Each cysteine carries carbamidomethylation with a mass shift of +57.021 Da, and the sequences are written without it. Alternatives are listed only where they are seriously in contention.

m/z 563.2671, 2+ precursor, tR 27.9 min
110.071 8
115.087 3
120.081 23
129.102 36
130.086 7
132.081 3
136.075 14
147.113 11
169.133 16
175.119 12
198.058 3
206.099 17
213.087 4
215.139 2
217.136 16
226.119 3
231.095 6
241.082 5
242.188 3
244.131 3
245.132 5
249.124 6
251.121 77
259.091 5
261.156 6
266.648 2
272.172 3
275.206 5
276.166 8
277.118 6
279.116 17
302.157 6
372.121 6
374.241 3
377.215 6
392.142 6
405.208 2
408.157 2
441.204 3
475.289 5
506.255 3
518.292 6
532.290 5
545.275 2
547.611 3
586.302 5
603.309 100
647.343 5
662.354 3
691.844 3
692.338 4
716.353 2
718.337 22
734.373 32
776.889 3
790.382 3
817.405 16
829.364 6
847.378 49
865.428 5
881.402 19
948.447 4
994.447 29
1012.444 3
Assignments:
734.373	y6
881.402	y7
217.136	a2
817.405	y7-CH4SO
175.119	y1
276.166	y2
518.292	y4
245.132	b2
948.447	y8-CH4SO
1012.444	y8
441.204	y7++
716.353	y6-H2O
405.208	y3
Call: LMM[+15.9949]SELETR (very high)
Precursor mass error: -0.8 ppm
Intensity explained: 18%
Cleavages seen: 7 of 8
Protein: Adenylate kinase 4, mitochondrial (Ak4, Q9WUR9)
Measured neutral mass: 1124.520 Da

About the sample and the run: The study's record names Homo sapiens and Mus musculus. Recorded for this sample: strain: C57BL/6; material: cerebellum; genotype: Sacs knockout; extract: whole tissue lysate (8 M urea); method: Orbitrap Exploris 480. Protease for the digest: trypsin. Ions fragmented via HCD.